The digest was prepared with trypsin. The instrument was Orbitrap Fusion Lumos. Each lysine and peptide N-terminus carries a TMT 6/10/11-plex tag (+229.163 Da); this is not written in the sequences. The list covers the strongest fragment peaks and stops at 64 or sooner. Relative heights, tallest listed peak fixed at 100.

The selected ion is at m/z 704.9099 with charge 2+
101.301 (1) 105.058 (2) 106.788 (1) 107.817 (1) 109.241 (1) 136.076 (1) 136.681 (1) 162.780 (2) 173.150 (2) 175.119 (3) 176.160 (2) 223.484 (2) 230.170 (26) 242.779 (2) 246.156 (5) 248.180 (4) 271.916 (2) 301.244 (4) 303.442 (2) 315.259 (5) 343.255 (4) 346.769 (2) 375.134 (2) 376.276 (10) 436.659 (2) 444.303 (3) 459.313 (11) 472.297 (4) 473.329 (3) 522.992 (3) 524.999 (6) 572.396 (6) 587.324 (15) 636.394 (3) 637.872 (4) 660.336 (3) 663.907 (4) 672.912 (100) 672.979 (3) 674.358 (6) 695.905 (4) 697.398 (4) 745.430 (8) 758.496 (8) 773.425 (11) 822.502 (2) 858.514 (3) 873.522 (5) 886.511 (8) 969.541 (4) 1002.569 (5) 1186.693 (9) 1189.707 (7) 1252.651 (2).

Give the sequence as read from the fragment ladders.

From precursor m/z 704.9099 and charge 2+, the neutral mass comes to 1407.805 Da.

Start at 19.018 (water plus a proton) and follow the y series from the C-terminus:
y1 376.276: +357.258 = K(+229.16)
y3 636.394: +260.118 = a gap that fits L/I + M(+15.99), or P + Y (order open)
y5 822.502: +186.108 = a gap that fits S + V (order open)
Subtracting the last y ion from MH+: 586.31 = an unassigned stretch

b ions read from the N-terminal end; the starting point is a proton (1.007):
b1 343.255: +342.248 = L/I with the terminal +229.16
b2 472.297: +129.042 = E
b3 587.324: +115.027 = D
b4 674.358: +87.034 = S
b5 773.425: +99.067 = V
b6 886.511: +113.086 = L/I
Subtracting water and the last b ion from MH+: 504.29 = a gap that fits K(+229.16) + M(+15.99) (order open)

Given the precursor mass, the b ion at 886.511 and the y ion at 376.276 break bonds that are 147.03 apart: M(+15.99)

Sequence matched: LEDSVLM(+15.99)K (theoretical mass 1407.805 Da). The masses do not tell L from I, so that choice is not read from the ladders.

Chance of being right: 0.99
Annotation: 376.276 -> y1 | 636.394 -> y3 | 822.502 -> y5 | 343.255 -> b1 | 472.297 -> b2 | 587.324 -> b3 | 674.358 -> b4 | 773.425 -> b5 | 886.511 -> b6 | 459.313 -> y2-CH4SO | 572.396 -> y3-CH4SO | 758.496 -> y5-CH4SO | 873.522 -> y6-CH4SO | 1002.569 -> y7-CH4SO | 969.541 -> b7-CH4SO | 315.259 -> a1 | 444.303 -> a2 | 745.430 -> a5 | 858.514 -> a6 | 672.912 -> p-CH4SO^2+ | 695.905 -> p-H2O^2+ | 230.170 -> whole tag